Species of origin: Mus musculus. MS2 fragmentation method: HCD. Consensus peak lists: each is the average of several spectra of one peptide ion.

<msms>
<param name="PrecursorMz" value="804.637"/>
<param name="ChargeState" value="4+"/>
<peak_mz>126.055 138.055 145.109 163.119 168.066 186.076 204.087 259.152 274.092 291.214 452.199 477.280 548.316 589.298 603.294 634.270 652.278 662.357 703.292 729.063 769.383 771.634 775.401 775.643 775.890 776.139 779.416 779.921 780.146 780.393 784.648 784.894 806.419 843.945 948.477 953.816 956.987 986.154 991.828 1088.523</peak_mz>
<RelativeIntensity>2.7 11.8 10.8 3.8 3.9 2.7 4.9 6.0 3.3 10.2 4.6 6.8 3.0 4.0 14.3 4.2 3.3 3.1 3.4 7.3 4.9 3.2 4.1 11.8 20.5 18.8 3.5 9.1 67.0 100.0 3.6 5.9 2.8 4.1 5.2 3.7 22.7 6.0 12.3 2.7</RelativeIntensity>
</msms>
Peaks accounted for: 145.109 [whole tag]; 259.152 [b1]; 291.214 [y1]; 477.280 [y3]; 548.316 [y4]; 603.294 [b8-H3PO4^2]; 634.270 [b4]; 652.278 [b8^2]; 662.357 [y5]; 703.292 [b5-H3PO4]; 729.063 [y17^3]; 779.416 [y13^2]; 780.146 [p-H3PO4^4]; 780.393 [p-H3PO4^4+i]; 843.945 [y14^2]; 948.477 [y16-NH3^2]; 956.987 [y16^2]; 1088.523 [y9]
Matches:
* [+144.1021]-NTC[+57.0215]NS[+79.9663]TEK[+144.1021]PEELVRTPEEANAGEK[+144.1021] (70%)
* [+144.1021]-NTC[+57.0215]NST[+79.9663]EK[+144.1021]PEELVRTPEEANAGEK[+144.1021] (25%)
Protein: CapZ-interacting protein (Rcsd1, Q3UZA1)